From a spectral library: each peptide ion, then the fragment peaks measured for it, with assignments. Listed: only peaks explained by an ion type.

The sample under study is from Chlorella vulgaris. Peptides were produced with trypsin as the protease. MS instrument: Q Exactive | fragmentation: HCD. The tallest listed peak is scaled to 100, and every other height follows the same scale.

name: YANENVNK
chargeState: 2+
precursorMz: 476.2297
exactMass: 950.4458
mz,rel_int,Ion
102.056,5,Imm-E
129.103,18,y1-H2O
130.086,5,y1-NH3
136.076,100,Imm-Y
147.113,9,y1
207.114,36,a2
235.109,10,b2
243.147,3,y2-H2O
244.131,3,y2-NH3
261.157,12,y2
315.131,1,int. ANE
358.136,6,int. NEN
360.224,2,y3
429.173,3,int. ANEN
474.267,5,y4
585.306,1,y5-H2O
603.308,3,y5
700.328,2,y6-NH3
717.356,17,y6
771.361,3,y7-NH3
788.393,13,y7
END
Estimated confidence: confident, 99%

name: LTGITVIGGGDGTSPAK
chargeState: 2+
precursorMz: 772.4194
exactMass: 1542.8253
mz,rel_int,Ion
129.102,55,y1-H2O
130.086,21,y1-NH3
147.113,49,y1
187.144,8,a2
197.128,30,b2-H2O
200.139,7,y2-H2O
201.123,29,y2-NH3
215.139,37,b2
218.150,10,y2
228.134,9,int. IGG
244.166,26,a3
254.150,75,b3-H2O
272.161,42,b3
314.207,9,int. ITV
315.202,60,y3
373.208,21,int. TGIT
402.234,21,y4
560.306,37,y6
567.351,12,b6-H2O
789.373,27,y9
846.395,100,y10
959.482,78,y11
1058.542,31,y12
1159.583,50,y13
END
Estimated confidence: confident, 99%